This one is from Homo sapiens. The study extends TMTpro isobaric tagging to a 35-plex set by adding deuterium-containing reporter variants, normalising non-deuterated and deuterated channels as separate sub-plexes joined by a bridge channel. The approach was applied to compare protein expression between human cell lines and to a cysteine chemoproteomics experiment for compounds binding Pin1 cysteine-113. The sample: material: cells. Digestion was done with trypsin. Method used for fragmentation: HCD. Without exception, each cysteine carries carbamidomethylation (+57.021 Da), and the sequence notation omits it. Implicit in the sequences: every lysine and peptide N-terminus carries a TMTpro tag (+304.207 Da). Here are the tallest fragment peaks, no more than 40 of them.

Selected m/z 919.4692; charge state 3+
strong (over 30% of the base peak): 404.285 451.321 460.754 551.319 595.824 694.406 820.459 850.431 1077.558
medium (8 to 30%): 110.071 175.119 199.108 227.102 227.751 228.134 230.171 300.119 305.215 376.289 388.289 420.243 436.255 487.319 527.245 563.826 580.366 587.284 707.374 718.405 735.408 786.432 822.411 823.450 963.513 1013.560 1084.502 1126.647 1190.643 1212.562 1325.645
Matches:
1) VM(ox)PSDLNLMADNSQPENEK (90%)
Modifications: oxidation on M2
Molecular formula: C103[13C]14H192N26[15N]4O41S2
Calculated monoisotopic mass: 2755.3654 Da
Error: +7.4 ppm
Bond coverage: 12 of 18
Precursor neutral mass: 2755.386 Da
Labelled peaks: {"199.11": "int. PE-CO", "227.10": "int. PE", "228.13": "int. LN", "300.12": "int. PSD", "305.22": "cleaved tag", "376.29": "a1", "404.29": "b1", "451.32": "y1", "460.75": "y5 2+", "487.32": "b2-CH4SO", "527.25": "int. PSDLN", "551.32": "b2", "580.37": "y2", "694.41": "y3", "735.41": "b4", "786.43": "b5-CH4SO", "823.45": "y4", "850.43": "b5", "963.51": "b6", "1013.56": "b7-CH4SO", "1077.56": "b7", "1126.65": "b8-CH4SO", "1190.64": "b8"}